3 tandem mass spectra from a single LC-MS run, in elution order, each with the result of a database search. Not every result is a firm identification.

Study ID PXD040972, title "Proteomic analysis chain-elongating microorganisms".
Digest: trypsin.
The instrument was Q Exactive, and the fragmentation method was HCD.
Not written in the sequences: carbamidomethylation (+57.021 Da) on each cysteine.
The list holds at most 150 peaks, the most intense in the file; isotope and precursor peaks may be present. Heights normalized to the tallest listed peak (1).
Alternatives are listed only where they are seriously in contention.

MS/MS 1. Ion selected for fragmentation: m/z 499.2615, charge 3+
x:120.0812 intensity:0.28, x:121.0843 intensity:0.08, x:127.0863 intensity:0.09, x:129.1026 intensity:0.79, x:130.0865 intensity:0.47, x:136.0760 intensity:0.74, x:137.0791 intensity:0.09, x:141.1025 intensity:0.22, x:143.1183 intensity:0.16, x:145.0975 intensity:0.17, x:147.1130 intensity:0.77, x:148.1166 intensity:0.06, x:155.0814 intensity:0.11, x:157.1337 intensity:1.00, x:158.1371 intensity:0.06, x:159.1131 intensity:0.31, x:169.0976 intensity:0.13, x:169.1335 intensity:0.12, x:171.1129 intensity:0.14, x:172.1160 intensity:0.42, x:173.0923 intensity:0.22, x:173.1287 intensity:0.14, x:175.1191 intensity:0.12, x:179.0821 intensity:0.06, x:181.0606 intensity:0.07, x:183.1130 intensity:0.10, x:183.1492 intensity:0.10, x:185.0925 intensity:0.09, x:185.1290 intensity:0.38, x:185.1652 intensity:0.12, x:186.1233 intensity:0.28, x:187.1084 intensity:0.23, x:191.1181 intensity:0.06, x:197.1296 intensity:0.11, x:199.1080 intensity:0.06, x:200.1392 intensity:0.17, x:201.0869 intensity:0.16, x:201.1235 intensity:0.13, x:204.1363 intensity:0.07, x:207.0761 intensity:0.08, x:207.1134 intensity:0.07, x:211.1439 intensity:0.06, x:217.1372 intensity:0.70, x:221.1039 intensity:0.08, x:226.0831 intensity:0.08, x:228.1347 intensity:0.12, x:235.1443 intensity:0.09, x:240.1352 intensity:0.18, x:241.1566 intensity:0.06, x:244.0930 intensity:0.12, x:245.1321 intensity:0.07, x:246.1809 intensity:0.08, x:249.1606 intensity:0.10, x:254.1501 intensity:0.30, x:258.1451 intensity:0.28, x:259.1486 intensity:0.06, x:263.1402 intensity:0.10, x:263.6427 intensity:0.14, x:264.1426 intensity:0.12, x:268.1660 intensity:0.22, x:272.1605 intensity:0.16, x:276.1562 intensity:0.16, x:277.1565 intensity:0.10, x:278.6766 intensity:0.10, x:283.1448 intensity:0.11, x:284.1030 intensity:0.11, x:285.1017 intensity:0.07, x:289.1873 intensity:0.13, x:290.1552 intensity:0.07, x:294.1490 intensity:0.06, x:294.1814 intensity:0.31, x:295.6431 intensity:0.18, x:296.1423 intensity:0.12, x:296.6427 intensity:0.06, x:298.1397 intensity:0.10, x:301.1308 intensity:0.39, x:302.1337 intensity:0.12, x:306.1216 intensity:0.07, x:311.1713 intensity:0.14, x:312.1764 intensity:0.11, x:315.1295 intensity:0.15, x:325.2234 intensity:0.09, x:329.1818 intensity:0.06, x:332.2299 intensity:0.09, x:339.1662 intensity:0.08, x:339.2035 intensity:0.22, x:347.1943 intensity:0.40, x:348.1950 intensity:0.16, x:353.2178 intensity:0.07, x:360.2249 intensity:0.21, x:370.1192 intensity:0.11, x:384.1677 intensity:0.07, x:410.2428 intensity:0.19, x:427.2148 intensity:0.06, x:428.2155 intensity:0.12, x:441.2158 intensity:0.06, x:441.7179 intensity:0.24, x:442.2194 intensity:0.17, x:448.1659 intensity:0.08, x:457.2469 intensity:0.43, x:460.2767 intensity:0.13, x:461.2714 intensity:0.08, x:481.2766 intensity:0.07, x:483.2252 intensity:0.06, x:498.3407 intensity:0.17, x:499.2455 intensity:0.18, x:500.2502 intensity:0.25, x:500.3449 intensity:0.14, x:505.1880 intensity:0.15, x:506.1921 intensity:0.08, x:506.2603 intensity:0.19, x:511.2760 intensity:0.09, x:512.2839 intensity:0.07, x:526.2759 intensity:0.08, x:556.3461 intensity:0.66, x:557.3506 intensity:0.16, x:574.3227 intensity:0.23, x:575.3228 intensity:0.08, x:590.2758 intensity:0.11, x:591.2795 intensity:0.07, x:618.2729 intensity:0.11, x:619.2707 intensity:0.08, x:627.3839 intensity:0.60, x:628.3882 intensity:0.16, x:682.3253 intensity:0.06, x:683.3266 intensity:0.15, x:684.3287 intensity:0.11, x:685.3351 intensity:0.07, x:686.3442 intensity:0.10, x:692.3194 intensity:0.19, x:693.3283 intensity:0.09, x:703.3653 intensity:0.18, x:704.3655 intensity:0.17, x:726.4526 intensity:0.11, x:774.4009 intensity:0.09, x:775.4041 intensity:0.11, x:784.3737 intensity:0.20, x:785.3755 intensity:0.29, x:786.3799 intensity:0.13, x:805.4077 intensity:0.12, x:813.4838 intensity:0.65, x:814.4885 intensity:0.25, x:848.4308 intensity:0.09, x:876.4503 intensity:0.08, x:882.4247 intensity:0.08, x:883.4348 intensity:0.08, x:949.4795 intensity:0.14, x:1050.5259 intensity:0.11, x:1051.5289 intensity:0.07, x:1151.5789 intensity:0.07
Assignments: 147.1130 y1 | 332.2299 y3 | 461.2714 y4 | 848.4308 y7 | 949.4795 y8 | 1050.5259 y9 | 1151.5789 y10 | 245.1321 b2 | 129.1026 y1-H2O | 130.0865 y1-NH3 | 556.3461 y5-H2O | 278.6766 y5-H2O^2 | 217.1372 a2 | 148.1166 y1 M+1 | 557.3506 y5-H2O M+1 | 1051.5289 y9 M+1
Call: MIVTTTNCIEGKK isolated at M+1
Chance of being right: 0.99
Calculated mass: 1493.7582 Da | Matched intensity: 17% | Cleavages seen: 8 of 12 | Measured neutral mass: 1494.763 Da (M+1 peak) | Residues the ladder does not order: M1-I2, N7-I9, G11-K12

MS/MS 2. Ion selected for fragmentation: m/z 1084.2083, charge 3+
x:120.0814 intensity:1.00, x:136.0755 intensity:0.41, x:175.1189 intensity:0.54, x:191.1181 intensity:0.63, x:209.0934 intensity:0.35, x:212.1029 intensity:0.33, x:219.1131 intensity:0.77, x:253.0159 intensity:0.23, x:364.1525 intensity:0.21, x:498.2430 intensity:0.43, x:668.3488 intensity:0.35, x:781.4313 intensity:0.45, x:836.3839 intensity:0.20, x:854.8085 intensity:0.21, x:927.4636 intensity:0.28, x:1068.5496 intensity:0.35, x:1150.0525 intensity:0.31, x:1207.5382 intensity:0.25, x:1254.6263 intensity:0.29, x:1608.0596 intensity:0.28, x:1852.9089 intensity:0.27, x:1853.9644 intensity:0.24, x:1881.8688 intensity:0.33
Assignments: 175.1189 y1 | 498.2430 y4 | 668.3488 y6 | 781.4313 y7 | 1068.5496 y10 | 219.1131 b2 | 191.1181 a2 | 212.1029 PN internal | 120.0814 imm F
Call: FALPNSEIM(ox)IHQPLGGFQGQATDIGIHADR isolated at M+1
Chance of being right: 0.30
Also possible: FALPNSEIM(ox)IHQPLGGFQGQ(deam)ATDIGIHADR (0.25); something unlisted (0.45)
The extra dalton could be deamidation or an isotope peak.
Measured neutral mass: 3249.603 Da (M+1 peak)

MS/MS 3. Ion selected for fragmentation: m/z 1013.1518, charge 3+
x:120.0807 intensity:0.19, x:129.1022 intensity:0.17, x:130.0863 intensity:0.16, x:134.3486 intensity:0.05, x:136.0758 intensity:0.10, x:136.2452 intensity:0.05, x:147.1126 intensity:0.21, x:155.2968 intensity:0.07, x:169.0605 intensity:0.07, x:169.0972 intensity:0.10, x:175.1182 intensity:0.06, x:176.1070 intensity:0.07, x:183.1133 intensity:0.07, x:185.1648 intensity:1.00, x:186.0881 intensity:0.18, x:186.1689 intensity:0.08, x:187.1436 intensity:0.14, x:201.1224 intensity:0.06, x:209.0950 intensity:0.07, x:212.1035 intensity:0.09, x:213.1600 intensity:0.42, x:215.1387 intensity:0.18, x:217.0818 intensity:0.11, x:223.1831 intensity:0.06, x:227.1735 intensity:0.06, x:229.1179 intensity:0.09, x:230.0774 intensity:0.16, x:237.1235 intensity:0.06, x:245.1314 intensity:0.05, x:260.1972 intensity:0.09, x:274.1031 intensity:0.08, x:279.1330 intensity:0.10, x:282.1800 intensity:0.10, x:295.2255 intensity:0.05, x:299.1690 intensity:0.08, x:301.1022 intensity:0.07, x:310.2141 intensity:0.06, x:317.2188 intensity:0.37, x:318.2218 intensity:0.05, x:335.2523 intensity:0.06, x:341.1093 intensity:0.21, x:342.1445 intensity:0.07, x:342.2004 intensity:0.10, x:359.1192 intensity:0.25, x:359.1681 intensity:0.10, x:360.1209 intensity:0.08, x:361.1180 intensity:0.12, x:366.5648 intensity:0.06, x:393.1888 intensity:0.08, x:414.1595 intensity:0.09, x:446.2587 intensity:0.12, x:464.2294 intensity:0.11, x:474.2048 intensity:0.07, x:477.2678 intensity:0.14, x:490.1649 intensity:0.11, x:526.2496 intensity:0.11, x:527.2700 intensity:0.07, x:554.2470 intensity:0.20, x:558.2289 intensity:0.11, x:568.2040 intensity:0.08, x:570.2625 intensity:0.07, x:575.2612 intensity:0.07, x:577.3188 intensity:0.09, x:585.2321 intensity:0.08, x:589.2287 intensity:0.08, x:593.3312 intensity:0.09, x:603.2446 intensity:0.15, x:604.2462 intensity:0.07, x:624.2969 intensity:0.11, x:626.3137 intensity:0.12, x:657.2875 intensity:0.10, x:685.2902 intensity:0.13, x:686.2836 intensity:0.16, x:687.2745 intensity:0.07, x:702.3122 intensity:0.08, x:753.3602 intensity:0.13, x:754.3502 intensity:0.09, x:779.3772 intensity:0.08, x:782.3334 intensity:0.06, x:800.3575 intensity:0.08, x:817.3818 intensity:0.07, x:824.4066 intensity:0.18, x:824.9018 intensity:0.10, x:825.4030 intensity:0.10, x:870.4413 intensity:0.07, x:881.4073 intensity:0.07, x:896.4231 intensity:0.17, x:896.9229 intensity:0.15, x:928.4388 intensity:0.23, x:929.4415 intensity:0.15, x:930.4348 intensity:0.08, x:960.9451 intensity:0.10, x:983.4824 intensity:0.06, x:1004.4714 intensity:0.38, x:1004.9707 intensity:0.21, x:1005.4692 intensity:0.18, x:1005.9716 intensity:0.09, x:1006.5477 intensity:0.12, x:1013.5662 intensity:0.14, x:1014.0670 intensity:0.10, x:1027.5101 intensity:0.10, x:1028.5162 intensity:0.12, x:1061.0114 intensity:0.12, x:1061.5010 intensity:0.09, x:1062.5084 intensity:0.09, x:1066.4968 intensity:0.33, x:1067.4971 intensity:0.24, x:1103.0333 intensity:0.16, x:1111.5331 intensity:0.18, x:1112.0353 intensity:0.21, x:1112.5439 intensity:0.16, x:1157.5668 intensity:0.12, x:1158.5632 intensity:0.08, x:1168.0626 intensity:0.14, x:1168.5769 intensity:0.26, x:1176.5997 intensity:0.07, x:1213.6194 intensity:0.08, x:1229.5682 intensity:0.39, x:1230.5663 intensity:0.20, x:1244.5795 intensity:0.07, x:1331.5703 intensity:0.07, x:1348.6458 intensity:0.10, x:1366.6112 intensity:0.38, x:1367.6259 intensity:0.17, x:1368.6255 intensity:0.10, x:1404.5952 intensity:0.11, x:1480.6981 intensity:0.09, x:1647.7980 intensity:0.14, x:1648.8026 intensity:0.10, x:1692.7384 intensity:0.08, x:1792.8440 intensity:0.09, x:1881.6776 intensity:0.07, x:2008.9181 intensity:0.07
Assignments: 147.1126 y1 | 260.1972 y2 | 317.2188 y3 | 446.2587 y4 | 593.3312 y5 | 753.3602 y6 | 881.4073 y7 | 1066.4968 y9 | 1229.5682 y10 | 1366.6112 y11 | 1647.7980 y14 | 824.4066 y14^2 | 896.4231 y16^2 | 960.9451 y17^2 | 1004.4714 y18^2 | 1061.0114 y19^2 | 1111.5331 y20^2 | 1168.0626 y21^2 | 213.1600 b2 | 342.2004 b3 | 702.3122 b6 | 129.1022 y1-H2O | 130.0863 y1-NH3 | 1103.0333 y20-NH3^2 | 554.2470 b5-NH3 | 685.2902 b6-NH3 | 185.1648 a2 | 169.0972 PA internal | 183.1133 IS-H2O internal | 186.0881 GQ internal | 187.1436 LT-CO internal | 201.1224 IS internal | 215.1387 LT internal | 217.0818 SE internal | 229.1179 VE internal | 230.0774 DN internal | 245.1314 ML internal | 274.1031 SEG internal | 282.1800 PAL internal | 341.1093 EDN-H2O internal | 359.1192 EDN internal | 361.1180 DNM internal | 474.2048 DNML internal | 120.0807 imm F | 136.0758 imm Y | 186.1689 a2 M+1 | 318.2218 y3 M+1 | 360.1209 EDN internal M+1 | 824.9018 y14^2 M+1 | 825.4030 y14^2 M+2 | 896.9229 y16^2 M+1 | 1004.9707 y18^2 M+1 | 1005.4692 y18^2 M+2 | 1005.9716 y18^2 M+3 | 1067.4971 y9 M+1 | 1112.0353 y20^2 M+1 | 1112.5439 y20^2 M+2 | 1230.5663 y10 M+1 | 1367.6259 y11 M+1 | 1368.6255 y11 M+2 | 1648.8026 y14 M+1
Call: LVEDNMLTISEGSPALHYGQQCFEGLK isolated at M+1
Chance of being right: 0.99
Calculated mass: 3035.4369 Da | Matched intensity: 62% | Cleavages seen: 19 of 26 | Measured neutral mass: 3036.434 Da (M+1 peak) | Residues the ladder does not order: L1-V2, D4-M6, G12-S13, P14-L16, G19-Q20